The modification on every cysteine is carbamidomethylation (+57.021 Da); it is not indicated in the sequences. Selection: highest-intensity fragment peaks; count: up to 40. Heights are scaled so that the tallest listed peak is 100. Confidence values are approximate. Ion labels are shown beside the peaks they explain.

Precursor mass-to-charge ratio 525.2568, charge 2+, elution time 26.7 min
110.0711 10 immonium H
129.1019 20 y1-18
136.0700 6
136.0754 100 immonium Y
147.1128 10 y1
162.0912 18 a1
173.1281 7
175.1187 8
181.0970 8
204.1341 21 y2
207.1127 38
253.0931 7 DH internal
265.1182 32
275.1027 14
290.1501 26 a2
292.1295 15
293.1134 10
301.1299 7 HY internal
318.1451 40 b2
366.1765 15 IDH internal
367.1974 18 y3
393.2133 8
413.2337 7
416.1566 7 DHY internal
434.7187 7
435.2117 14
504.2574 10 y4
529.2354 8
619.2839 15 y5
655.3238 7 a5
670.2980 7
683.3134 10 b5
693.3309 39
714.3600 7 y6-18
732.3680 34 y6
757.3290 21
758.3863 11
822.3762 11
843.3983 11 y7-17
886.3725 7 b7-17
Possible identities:
- [Delta:H(2)C(2)]-YQIDHYGK (highly likely)
Modified residues: an acetaldehyde adduct on the N-terminus; Monoisotopic mass: 1048.4978 Da; Precursor error: +1.2 ppm; Matched intensity: 60%; Protein: Candidate alpha,alpha-trehalase Glycoside hydrolase family 37 (Fjoh_1262, A5FKH1); Organism: Flavobacterium johnsoniae; Order not shown by the fragments: Y1-Q2

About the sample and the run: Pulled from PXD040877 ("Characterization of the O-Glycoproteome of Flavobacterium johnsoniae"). Material from Flavobacterium johnsoniae UW101 was analysed. The sample: strain: UW101; extract: SDS-PAGE gel bands, trypsin digest. The protein sample was treated with trypsin for digestion. The instrument used was Orbitrap Fusion Lumos.